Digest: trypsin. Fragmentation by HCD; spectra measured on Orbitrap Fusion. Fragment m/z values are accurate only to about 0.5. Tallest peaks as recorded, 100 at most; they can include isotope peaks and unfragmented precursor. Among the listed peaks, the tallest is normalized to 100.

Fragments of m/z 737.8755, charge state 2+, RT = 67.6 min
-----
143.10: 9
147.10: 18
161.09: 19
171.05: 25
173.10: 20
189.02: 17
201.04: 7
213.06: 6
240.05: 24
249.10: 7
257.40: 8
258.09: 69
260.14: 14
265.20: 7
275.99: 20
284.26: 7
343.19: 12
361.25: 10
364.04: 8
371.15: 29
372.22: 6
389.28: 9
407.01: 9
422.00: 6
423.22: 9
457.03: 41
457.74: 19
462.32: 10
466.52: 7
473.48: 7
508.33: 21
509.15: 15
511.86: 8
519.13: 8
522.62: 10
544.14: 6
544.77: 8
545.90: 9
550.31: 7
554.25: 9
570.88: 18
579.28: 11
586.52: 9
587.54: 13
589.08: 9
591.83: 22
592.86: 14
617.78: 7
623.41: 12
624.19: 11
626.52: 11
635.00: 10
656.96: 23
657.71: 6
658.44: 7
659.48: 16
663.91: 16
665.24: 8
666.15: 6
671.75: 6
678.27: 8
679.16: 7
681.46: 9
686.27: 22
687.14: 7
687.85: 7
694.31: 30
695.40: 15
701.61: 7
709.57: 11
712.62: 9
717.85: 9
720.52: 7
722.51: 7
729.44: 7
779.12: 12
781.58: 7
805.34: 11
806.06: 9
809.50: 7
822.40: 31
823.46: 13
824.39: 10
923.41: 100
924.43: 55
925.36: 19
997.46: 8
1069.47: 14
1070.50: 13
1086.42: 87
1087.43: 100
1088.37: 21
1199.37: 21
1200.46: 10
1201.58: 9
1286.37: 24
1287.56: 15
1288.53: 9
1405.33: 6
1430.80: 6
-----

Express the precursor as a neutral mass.
1473.736 Da, found by subtracting 1.00728 from the m/z and multiplying the difference by 2.

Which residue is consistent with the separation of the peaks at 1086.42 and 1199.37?
The gap is 112.95, which matches leucine or isoleucine (L/I), residue mass 113.08.

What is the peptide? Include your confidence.
STSLYTQADTFIK 99%

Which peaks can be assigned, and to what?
{"147.10": "y1", "161.09": "a2", "171.05": "b2-H2O", "189.02": "b2", "258.09": "b3-H2O", "260.14": "y2", "275.99": "b3", "361.25": "a4", "371.15": "b4-H2O", "372.22": "b4-H2O isotope", "389.28": "b4 or y3-H2O", "407.01": "y3", "462.32": "y8 2+", "508.33": "y4", "623.41": "y5", "694.31": "y6", "695.40": "y6 isotope", "805.34": "y7-NH3", "822.40": "y7", "823.46": "y7 isotope", "923.41": "y8", "924.43": "y8 isotope", "1069.47": "y9-NH3", "1086.42": "y9", "1199.37": "y10", "1200.46": "y10 isotope", "1286.37": "y11", "1287.56": "y11 isotope"}

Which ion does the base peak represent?
Identity of m/z 923.41: y8 - the last 8 residues (TQADTFIK), charge 1+.